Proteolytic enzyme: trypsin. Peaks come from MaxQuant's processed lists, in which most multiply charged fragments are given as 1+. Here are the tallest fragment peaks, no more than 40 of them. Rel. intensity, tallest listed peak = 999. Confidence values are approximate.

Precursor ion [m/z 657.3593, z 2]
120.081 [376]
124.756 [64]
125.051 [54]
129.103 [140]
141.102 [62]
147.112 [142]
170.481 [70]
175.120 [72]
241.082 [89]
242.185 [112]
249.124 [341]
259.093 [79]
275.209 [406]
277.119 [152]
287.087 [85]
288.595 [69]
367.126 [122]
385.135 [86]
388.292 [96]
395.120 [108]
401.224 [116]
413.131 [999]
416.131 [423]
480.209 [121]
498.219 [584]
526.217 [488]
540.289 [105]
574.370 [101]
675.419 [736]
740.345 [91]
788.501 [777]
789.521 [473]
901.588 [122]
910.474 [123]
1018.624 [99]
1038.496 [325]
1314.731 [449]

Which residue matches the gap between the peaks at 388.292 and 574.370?
Spacing 186.078 -> tryptophan (W), residue mass 186.079.

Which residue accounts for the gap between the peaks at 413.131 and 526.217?
The observed gap, 113.086, agrees with the residue mass of leucine or isoleucine (L/I), 113.084.

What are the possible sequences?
{"[Gln->pyro-Glu]-QADDIITWLKK": "very strong"}

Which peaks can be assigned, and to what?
{"413.131": "b4", "788.501": "y6", "675.419": "y5", "498.219": "a5", "526.217": "b5", "275.209": "y2", "147.112": "y1", "129.103": "y1-H2O", "901.588": "y7", "242.185": "int. LK", "395.120": "b4-H2O", "574.370": "y4", "388.292": "y3", "740.345": "b7", "385.135": "a4"}